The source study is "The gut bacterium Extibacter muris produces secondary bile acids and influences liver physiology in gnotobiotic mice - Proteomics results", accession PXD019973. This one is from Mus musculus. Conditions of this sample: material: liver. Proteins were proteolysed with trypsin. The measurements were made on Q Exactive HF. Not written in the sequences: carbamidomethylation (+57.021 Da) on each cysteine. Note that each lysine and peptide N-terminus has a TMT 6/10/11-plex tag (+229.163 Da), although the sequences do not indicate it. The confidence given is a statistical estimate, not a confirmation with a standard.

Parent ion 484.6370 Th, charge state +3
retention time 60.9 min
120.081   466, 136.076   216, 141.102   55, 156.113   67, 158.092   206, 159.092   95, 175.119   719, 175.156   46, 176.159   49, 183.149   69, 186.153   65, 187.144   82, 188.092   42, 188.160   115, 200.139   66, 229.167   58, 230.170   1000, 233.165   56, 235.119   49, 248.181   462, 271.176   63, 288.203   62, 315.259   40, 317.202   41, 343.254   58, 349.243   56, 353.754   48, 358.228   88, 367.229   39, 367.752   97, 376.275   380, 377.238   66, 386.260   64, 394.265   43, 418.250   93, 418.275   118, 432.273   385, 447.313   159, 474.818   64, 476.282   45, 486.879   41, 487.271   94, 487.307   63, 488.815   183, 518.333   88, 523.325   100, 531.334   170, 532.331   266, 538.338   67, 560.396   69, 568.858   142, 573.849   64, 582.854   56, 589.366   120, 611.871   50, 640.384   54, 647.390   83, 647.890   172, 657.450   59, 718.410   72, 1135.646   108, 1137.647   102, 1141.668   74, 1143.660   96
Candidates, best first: {"FKELSTLR": "99%"}
PTMs: only the fixed ones
Molecular formula: C61[13C]8H116N14[15N]2O17
Matched intensity: 49%
Protein: Spectrin alpha chain, non-erythrocytic 1 (Sptan1, P16546)
Taxon: Mus musculus
Neutral mass: 1450.889 Da
Peaks accounted for: y1 (175.12), y2 (288.20), y4 (476.28), y5 (589.37), y6 (718.41), y7++ (538.34), b1 (377.24), b2++ (367.75), b3++ (432.27), b4++ (488.82), b5++ (532.33), b6++ (582.85), y1-NH3 (158.09), y2-NH3 (271.18), b5-H2O++ (523.33), b6-H2O++ (573.85), a1 (349.24), immonium F (120.08), cleaved tag (230.17)